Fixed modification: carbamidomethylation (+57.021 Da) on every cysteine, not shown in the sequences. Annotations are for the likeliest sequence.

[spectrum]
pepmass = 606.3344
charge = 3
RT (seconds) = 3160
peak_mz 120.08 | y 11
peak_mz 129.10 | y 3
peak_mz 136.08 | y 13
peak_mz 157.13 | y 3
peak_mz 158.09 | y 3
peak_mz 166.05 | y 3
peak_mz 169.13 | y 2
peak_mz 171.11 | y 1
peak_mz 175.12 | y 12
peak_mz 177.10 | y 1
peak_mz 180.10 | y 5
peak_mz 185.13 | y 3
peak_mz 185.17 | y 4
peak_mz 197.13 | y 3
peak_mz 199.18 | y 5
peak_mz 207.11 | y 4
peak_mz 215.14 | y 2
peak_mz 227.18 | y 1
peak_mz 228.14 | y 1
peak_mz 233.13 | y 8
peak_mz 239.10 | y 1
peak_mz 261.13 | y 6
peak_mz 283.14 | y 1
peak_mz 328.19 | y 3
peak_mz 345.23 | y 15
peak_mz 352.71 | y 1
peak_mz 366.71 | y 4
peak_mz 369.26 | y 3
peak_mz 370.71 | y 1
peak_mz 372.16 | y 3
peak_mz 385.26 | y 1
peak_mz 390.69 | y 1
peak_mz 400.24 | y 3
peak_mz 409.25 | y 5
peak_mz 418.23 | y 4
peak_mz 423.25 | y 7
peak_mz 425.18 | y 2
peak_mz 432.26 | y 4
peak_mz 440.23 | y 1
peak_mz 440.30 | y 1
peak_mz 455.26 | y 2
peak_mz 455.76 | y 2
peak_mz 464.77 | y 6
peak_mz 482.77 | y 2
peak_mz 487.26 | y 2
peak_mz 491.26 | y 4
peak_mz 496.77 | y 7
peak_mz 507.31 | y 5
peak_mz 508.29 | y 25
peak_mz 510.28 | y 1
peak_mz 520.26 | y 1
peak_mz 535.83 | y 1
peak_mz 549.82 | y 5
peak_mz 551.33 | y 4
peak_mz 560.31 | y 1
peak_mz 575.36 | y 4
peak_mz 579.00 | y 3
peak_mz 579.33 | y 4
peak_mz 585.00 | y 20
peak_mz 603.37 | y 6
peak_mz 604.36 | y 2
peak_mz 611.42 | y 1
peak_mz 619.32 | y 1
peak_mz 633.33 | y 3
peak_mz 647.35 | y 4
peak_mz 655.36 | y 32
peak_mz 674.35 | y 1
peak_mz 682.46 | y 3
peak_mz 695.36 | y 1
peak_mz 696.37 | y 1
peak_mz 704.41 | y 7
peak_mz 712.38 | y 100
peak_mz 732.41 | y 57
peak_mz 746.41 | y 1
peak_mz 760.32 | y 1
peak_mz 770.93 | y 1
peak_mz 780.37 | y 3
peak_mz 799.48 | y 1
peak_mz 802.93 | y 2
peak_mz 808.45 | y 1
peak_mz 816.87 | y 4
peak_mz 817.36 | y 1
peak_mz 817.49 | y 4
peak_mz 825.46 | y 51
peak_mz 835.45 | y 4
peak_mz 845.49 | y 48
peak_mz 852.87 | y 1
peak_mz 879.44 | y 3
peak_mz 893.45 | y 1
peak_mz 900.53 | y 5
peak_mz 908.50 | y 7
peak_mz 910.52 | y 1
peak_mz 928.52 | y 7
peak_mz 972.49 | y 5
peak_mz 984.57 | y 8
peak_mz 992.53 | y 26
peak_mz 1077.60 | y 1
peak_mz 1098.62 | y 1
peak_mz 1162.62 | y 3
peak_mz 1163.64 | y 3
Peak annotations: 120.08 (immonium F); 136.08 (immonium Y); 158.09 (y(1)-NH3); 171.11 (internal-LG); 175.12 (y(1)); 185.17 (a(2)); 233.13 (internal-LM[+15.9949]-CO); 261.13 (internal-LM[+15.9949]); 345.23 (y(3)); 366.71 (b(6)++); 369.26 (b(3)); 423.25 (b(7)++); 425.18 (internal-GFYG); 440.30 (b(4)); 491.26 (y(4)-NH3); 496.77 (b(8)++); 508.29 (y(4)); 575.36 (a(5)); 585.00 (p-CH4SO+++); 603.37 (b(5)); 655.36 (y(5)); 695.36 (y(6)-NH3); 704.41 (a(6)); 712.38 (y(6)); 732.41 (b(6)); 817.49 (a(7)); 825.46 (y(7)); 845.49 (b(7)); 908.50 (y(8)-CH4SO); 928.52 (b(8)-CH4SO); 972.49 (y(8)); 992.53 (b(8))
Possible sequences:
1. LVRAYELM[+15.9949]LGFYGIR (confidence 99%)
Modifications: oxidation on M8; Mass error: +5.9 ppm; Intensity explained: 75%; Protein: Opioid growth factor receptor (OGFR, Q9NZT2); Protein's organism: Homo sapiens; Observed mass: 1815.981 Da; Order not fixed by the main ion series: L1-R3, G13-I14

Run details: Source species: Homo sapiens. Proteolytic enzyme: trypsin. Ions fragmented via HCD.